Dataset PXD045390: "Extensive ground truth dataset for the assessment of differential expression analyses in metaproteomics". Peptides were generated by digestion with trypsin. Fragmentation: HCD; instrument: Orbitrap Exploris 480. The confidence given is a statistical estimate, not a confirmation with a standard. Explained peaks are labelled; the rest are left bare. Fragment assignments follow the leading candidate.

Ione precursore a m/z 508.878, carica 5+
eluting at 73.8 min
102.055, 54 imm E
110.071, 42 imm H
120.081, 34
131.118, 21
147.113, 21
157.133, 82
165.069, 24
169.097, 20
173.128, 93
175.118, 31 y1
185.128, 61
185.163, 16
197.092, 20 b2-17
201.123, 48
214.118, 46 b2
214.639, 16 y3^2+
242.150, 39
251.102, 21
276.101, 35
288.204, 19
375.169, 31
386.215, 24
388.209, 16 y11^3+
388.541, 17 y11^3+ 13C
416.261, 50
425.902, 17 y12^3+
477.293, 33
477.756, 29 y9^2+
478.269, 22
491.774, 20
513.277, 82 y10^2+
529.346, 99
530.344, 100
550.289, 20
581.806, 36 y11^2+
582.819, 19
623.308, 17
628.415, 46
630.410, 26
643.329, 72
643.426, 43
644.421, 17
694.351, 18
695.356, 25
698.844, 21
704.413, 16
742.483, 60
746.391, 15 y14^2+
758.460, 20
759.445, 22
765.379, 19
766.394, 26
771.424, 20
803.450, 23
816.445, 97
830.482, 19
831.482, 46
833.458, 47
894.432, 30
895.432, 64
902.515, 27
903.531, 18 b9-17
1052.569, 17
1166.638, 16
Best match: VNAIRPGVIETDLHASGGLPDRPR, very likely, 90%
Modifications: none
Calculated mass: 2539.3619 Da
Matched intensity: 20%
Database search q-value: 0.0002
Precursor neutral mass: 2539.354 Da
Likely co-fragmented peptide: VHQLTDAEVLQIR (3+, m/z 507.95): y2 288.204, y3 416.261, y4 529.346, y5 628.415, b6 694.351, b8 894.432